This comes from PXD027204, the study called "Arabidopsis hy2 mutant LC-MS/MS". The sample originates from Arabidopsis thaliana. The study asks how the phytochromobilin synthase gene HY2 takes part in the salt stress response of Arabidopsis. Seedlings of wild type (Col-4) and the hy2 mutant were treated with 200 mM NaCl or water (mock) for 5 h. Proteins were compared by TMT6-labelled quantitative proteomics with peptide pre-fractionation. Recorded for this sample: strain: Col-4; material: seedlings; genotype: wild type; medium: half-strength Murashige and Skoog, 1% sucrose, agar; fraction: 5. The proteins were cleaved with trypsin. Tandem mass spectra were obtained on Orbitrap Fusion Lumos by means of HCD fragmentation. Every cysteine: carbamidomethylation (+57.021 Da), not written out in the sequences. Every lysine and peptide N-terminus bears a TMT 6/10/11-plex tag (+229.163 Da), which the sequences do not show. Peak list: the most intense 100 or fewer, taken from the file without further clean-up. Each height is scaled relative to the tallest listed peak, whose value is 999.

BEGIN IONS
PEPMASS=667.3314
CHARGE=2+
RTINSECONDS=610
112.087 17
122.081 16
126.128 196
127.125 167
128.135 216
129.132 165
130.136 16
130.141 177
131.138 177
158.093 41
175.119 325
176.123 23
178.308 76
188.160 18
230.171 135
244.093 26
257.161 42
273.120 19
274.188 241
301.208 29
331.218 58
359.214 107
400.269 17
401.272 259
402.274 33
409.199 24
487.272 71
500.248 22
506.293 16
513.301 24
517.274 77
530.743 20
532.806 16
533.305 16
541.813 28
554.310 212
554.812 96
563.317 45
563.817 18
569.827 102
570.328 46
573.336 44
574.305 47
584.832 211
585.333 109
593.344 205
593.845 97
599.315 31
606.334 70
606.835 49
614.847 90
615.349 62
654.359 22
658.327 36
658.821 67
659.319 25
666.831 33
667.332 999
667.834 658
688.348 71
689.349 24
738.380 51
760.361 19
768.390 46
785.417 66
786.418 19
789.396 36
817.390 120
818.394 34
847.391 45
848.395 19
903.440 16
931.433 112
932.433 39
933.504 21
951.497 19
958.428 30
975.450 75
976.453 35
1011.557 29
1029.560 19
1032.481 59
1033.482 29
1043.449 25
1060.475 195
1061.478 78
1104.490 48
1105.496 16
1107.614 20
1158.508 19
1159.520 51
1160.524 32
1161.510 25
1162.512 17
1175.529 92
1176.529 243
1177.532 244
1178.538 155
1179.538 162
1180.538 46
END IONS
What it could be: {"EQSNENEVR": "99%"}
Chemical formula: C50[13C]4H89N16[15N]O22; Monoisotopic mass: 1332.6473 Da; Mass error: +0.7 ppm; Share of listed intensity explained: 59%; Cleavages seen: 8 of 8; Neutral mass: 1332.648 Da; Stretches of unproven order: none
What each peak is:
p(2+)	667.33
p(2+) M+1	667.83
y1	175.12
y2	274.19
reporter ion	128.14
reporter ion	126.13
b7	1060.48
reporter ion	130.14
reporter ion	131.14
reporter ion	127.13
reporter ion	129.13
whole tag	230.17
b5	817.39
b6	931.43
b1	359.21
b7 M+1	1061.48
y4	517.27
y8	975.45
b4	688.35
b2	487.27
p-NH3(2+)	658.82
a7	1032.48
a1	331.22
b3	574.31
y7	847.39
y2-NH3	257.16
y1-NH3	158.09
b6 M+1	932.43
p-H2O(2+)	658.33
a5	789.40
y8 M+1	976.45
b5 M+1	818.39
y8-NH3	958.43
a7 M+1	1033.48
b7-NH3	1043.45
p-NH3(2+) M+1	659.32
b4 M+1	689.35
y1 M+1	176.12
y4-NH3	500.25
y7 M+1	848.40
y6	760.36
immonium R-NH3	112.09
reporter ion	130.14
a6	903.44